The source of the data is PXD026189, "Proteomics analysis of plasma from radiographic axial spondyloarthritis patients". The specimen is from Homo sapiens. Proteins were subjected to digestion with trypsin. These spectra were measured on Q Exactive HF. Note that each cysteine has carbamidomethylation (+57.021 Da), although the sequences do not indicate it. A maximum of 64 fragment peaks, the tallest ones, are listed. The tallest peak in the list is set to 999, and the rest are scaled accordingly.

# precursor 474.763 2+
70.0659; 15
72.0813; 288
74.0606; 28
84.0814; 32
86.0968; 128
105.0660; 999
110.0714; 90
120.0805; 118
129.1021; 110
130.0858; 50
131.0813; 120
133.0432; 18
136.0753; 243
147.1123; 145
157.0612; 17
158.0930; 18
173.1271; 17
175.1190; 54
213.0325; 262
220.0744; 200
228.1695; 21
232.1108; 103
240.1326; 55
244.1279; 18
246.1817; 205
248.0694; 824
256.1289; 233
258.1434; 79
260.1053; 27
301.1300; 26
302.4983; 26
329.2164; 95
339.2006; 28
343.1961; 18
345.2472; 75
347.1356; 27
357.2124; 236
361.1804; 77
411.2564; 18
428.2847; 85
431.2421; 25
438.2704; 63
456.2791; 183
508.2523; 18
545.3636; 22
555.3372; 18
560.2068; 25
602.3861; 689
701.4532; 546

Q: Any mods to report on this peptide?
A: Nope.

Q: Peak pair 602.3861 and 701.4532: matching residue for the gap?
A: The match is valine (V): gap 99.0671, residue mass 99.0684.

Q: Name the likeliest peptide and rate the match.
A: SCVGSLVVK
Match confidence: almost certain, 99%
Alternative assignments: n/a

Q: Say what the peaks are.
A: y_1 (147.1123) | y_2 (246.1817) | y_3 (345.2472) | y_5 (545.3636) | y_6 (602.3861) | y_7 (701.4532) | y_8(2+) (431.2421) | b_2 (248.0694) | b_3 (347.1356) | y_1-18 (129.1021) | y_1-17 (130.0858) | y_2-18 (228.1695) | a_2 (220.0744) | int. CV-28 (232.1108) | int. GSL-18 (240.1326) | int. VGS (244.1279) | int. GSL (258.1434) | int. CV (260.1053) | int. VGSL (357.2124) | V immonium (72.0813) | K-17 immonium (84.0814) | L/I immonium (86.0968) | C(cam) immonium (133.0432)

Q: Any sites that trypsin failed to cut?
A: No.

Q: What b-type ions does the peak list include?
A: b2 and b3.

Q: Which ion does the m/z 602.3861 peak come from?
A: The ion y_6 gives the peak at m/z 602.3861; it corresponds to the last 6 residues (GSLVVK), charge 1+.